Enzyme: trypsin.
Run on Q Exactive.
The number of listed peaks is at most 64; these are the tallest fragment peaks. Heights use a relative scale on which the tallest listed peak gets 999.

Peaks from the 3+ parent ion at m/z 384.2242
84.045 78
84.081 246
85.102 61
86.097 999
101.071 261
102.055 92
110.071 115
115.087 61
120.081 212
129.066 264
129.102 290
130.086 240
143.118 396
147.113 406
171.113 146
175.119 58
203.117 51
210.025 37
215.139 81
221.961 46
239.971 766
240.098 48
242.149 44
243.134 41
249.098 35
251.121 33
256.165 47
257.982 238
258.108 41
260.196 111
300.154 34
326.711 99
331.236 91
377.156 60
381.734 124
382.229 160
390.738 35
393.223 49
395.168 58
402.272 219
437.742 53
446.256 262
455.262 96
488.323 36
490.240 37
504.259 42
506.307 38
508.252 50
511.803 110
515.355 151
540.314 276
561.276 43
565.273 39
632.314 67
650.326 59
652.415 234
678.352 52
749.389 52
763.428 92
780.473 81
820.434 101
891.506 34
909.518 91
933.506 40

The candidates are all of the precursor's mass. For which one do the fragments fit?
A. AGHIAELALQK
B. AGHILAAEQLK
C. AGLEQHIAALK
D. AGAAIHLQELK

C, i.e. AGLEQHIAALK. A count of matched b and y ions gives 4 for A, 5 for B, 17 for C and 5 for D.

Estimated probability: 99%
Interpreted peaks: 147.113 = y1, 260.196 = y2, 331.236 = y3, 402.272 = y4, 515.355 = y5, 652.415 = y6, 326.711 = y6²⁺, 780.473 = y7, 390.738 = y7²⁺, 909.518 = y8, 455.262 = y8²⁺, 511.803 = y9²⁺, 540.314 = y10²⁺, 129.066 = b2, 242.149 = b3, 749.389 = b7, 820.434 = b8, 129.102 = y1-H2O, 130.086 = y1-NH3, 382.229 = y7-NH3²⁺, 891.506 = y8-H2O, 446.256 = y8-H2O²⁺, 101.071 = a2, 143.118 = int GL-CO, 171.113 = int GL, 215.139 = int LE-CO, 240.098 = int EQ-H2O, 243.134 = int LE, 256.165 = int IAA, 258.108 = int EQ, 300.154 = int GLE, 377.156 = int EQH-H2O, 393.223 = int HIAA, 395.168 = int EQH, 508.252 = int LEQH, 84.045 = immonium E-H2O, 84.081 = immonium K-NH3, 86.097 = immonium L/I, 102.055 = immonium E, 110.071 = immonium H